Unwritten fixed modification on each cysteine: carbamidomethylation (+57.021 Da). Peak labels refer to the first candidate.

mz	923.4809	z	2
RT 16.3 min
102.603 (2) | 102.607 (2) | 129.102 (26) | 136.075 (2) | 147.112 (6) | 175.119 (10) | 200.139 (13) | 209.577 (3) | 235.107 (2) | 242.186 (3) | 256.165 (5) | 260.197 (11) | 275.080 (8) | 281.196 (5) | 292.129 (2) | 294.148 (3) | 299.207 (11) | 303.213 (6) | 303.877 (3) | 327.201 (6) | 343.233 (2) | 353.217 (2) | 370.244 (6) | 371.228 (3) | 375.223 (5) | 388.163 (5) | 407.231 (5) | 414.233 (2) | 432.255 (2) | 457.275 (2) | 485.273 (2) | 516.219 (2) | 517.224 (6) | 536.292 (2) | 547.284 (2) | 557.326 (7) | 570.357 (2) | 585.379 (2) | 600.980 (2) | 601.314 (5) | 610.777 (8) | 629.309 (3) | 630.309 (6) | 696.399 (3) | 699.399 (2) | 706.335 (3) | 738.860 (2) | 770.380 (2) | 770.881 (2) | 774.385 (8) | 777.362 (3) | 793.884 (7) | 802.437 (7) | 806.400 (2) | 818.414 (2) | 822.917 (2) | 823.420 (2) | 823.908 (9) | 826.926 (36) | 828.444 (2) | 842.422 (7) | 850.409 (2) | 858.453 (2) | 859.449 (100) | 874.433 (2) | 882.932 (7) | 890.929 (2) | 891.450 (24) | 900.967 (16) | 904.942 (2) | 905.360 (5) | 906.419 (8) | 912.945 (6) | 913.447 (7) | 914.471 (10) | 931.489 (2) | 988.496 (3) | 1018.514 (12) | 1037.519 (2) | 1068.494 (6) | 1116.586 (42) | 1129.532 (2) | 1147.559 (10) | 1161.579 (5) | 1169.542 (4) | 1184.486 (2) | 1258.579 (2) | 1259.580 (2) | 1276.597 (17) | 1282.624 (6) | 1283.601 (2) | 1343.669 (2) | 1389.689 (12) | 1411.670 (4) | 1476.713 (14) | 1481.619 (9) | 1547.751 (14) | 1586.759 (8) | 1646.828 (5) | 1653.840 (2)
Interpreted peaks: 147.112: y1 +K; 260.197: y2 +L; 375.223: y3 +D; 802.437: y7; 931.489: y8 +E; 1018.514: y9 +S; 1147.559: y10 +E; 1276.597: y11 +E; 1389.689: y12 +L; 1476.713: y13 +S; 738.860: y13 2+; 1547.751: y14 +A; 774.385: y14 2+; 1646.828: y15 +V; 823.908: y15 2+; 200.139: b2 +AK; 299.207: b3 +V; 370.244: b4 +A; 457.275: b5 +S; 570.357: b6 +L; 699.399: b7 +E; 828.444: b8 +E; 1343.669: b13; 1586.759: b15 +QD; 793.884: b15 2+; 129.102: y1-H2O; 242.186: y2-H2O; 485.273: y4-H2O; 1258.579: y11-H2O; 1259.580: y11-NH3; 281.196: b3-H2O; 353.217: b4-NH3; 914.471: parent-H2O 2+; 371.228: internal VASL
Candidate sequences:
  AKVASLEESEGNKQDLK (near certain, 99%)
PTMs: none
Chemical formula: C77H132N22O30
Monoisotopic mass: 1844.9480 Da
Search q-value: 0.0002
From protein: Cytoskeleton-associated protein 4 (CKAP4, Q07065)
Location: 271-287
Species: Homo sapiens

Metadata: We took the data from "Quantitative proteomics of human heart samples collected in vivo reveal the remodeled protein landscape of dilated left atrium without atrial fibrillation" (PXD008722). Biological source: Homo sapiens. Experimental condition: material: right atrium biopsy; clinical group: mitral valve regurgitation; fraction: 11. Digestion enzyme: trypsin. Fragmentation: HCD; instrument: Q Exactive.